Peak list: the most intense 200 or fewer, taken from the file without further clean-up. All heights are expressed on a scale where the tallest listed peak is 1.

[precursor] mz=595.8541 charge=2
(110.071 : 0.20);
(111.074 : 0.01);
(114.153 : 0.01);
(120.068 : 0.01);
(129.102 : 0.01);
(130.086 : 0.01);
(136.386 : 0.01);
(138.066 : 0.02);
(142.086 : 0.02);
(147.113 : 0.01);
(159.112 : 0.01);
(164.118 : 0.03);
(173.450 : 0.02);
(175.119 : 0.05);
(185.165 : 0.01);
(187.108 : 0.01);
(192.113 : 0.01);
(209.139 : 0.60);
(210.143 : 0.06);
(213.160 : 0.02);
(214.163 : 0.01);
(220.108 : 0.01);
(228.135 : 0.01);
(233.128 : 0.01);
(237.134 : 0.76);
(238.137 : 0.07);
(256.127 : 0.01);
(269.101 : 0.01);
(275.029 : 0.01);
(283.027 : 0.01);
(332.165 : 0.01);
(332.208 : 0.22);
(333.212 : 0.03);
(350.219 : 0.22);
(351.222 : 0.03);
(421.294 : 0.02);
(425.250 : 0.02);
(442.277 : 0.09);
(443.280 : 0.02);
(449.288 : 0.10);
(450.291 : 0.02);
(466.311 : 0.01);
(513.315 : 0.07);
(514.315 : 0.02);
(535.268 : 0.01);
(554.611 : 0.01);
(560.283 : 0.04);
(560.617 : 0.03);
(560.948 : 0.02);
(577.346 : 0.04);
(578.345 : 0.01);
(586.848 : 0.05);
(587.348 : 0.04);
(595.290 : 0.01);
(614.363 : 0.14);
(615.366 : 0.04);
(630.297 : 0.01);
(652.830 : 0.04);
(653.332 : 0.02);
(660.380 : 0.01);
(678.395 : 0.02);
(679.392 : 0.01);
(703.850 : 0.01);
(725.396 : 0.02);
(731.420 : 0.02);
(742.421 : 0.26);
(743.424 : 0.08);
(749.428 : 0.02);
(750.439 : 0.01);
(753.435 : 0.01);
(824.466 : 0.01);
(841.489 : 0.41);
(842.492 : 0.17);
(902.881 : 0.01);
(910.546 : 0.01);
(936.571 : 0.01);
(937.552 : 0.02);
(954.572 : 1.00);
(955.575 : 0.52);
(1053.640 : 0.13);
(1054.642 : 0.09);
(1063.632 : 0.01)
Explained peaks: y1 = 175.119, y4 = 442.277, y5 = 513.315, y6 = 614.363, y7 = 742.421, y8 = 841.489, y9 = 954.572, y10 = 1053.640, b2 = 237.134, b3 = 350.219, b4 = 449.288, b5 = 577.346, b6 = 678.395, b7 = 749.428, y4-NH3 = 425.250, y7-NH3 = 725.396, y8-NH3 = 824.466, y9-H2O = 936.571, y9-NH3 = 937.552, b3-H2O = 332.208, b6-H2O = 660.380, b7-H2O = 731.420, a2 = 209.139, a4 = 421.294, precursor-H2O++ = 586.848, internal VI-CO = 185.165, internal VI = 213.160, internal VQ = 228.135, immonium H = 110.071, immonium H 13C = 111.074, a2 13C = 210.143, internal VI 13C = 214.163, b2 13C = 238.137, b3-H2O 13C = 333.212, b3 13C = 351.222, y4 13C = 443.280, b4 13C = 450.291, y5 13C = 514.315, b5 13C = 578.345, precursor-H2O++ 13C = 587.348, y6 13C = 615.366, y7 13C = 743.424, y8 13C = 842.492, y9 13C = 955.575, y10 13C = 1054.642
Likeliest peptide: HVIVQTAPAVR, probability 0.99
Modified residues: none
Chemical formula: C53H91N17O14
Mass error: +0.4 ppm

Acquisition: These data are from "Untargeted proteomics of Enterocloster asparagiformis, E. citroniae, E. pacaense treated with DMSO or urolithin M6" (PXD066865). Experimental condition: material: cell lysate; treatment: vehicle (DMSO); time: 4 h. Digestion protease: trypsin. MS instrument: Orbitrap Fusion.